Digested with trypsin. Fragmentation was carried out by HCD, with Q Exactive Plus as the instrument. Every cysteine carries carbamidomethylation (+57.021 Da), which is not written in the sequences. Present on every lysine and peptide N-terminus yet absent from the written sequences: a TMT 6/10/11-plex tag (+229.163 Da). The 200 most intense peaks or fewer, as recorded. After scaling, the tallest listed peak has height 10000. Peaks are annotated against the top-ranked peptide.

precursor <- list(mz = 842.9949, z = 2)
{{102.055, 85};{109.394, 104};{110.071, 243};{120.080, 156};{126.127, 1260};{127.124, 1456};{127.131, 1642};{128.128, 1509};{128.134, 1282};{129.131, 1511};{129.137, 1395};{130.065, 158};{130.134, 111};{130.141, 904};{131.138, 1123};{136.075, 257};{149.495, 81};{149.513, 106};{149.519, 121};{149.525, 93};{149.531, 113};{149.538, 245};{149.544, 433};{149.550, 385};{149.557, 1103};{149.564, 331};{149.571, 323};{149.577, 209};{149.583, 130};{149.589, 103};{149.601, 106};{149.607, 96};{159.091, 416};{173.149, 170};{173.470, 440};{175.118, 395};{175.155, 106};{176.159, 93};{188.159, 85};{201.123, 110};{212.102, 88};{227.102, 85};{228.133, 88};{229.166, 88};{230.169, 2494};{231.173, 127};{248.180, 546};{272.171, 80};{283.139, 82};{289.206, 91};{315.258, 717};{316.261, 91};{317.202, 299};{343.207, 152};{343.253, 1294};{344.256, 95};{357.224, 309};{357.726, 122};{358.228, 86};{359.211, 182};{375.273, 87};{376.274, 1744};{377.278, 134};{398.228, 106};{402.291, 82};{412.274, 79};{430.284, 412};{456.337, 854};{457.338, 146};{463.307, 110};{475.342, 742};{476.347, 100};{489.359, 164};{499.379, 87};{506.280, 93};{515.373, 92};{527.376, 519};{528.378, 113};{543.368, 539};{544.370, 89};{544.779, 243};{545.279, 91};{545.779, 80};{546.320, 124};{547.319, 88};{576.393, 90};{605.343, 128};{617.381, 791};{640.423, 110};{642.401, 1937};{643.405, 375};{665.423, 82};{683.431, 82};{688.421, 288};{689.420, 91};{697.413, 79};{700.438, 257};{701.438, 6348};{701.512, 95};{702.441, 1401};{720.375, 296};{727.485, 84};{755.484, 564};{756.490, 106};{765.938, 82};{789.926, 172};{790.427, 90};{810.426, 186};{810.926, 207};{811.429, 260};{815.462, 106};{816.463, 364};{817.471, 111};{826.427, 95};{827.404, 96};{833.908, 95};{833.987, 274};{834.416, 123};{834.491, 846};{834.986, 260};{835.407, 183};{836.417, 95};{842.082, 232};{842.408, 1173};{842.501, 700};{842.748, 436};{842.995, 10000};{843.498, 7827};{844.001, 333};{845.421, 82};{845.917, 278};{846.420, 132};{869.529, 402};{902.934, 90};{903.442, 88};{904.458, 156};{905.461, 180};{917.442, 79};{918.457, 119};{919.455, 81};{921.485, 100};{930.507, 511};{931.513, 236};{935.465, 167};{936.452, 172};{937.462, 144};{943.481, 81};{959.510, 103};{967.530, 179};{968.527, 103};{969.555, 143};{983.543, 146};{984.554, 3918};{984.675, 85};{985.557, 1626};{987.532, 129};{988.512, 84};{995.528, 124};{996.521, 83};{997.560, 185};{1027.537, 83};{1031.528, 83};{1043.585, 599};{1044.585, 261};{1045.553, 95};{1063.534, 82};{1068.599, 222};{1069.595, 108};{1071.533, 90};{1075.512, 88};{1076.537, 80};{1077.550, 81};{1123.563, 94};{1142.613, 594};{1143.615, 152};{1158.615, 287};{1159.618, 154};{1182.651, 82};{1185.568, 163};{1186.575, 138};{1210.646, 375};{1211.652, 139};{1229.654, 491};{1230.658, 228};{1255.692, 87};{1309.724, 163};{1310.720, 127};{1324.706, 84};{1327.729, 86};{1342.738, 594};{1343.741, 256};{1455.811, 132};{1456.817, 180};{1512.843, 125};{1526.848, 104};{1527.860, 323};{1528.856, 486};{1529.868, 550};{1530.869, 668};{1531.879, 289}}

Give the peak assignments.
376.274: y1 +K | 475.342: y2 +V | 701.438: y4 +PE | 816.463: y5 +D | 930.507: y6 +N | 1043.585: y7 +I | 1158.615: y8 +D | 1229.654: y9 +A | 1342.738: y10 +L | 343.253: b1 +I | 456.337: b2 +L | 527.376: b3 +A | 642.401: b4 +D | 755.484: b5 +I | 869.529: b6 +N | 984.554: b7 +D | 1210.646: b9 +PE | 1309.724: b10 +V | 683.431: y4-H2O | 967.530: b7-NH3 | 315.258: a1 | 499.379: a3 | 727.485: a5 | 1182.651: a9 | 833.987: p-H2O^2 | 842.995: p^2 | 227.102: int PE | 228.133: int IN | 102.055: immonium E | 230.169: intact tag | 126.127: tag reporter | 127.124: tag reporter | 127.131: tag reporter | 128.128: tag reporter | 128.134: tag reporter | 129.131: tag reporter | 129.137: tag reporter | 130.134: tag reporter | 130.141: tag reporter | 131.138: tag reporter | 231.173: intact tag M+1 | 316.261: a1 M+1 | 344.256: b1 M+1 | 377.278: y1 M+1 | 457.338: b2 M+1 | 476.347: y2 M+1 | 528.378: b3 M+1 | 643.405: b4 M+1 | 702.441: y4 M+1 | 756.490: b5 M+1 | 817.471: y5 M+1 | 843.498: p^2 M+1 | 844.001: p^2 M+2 | 931.513: y6 M+1 | 968.527: b7-NH3 M+1 | 985.557: b7 M+1 | 1044.585: y7 M+1 | 1159.618: y8 M+1 | 1211.652: b9 M+1 | 1230.658: y9 M+1 | 1310.720: b10 M+1 | 1343.741: y10 M+1

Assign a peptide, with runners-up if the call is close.
ILADINDPEVK (near certain)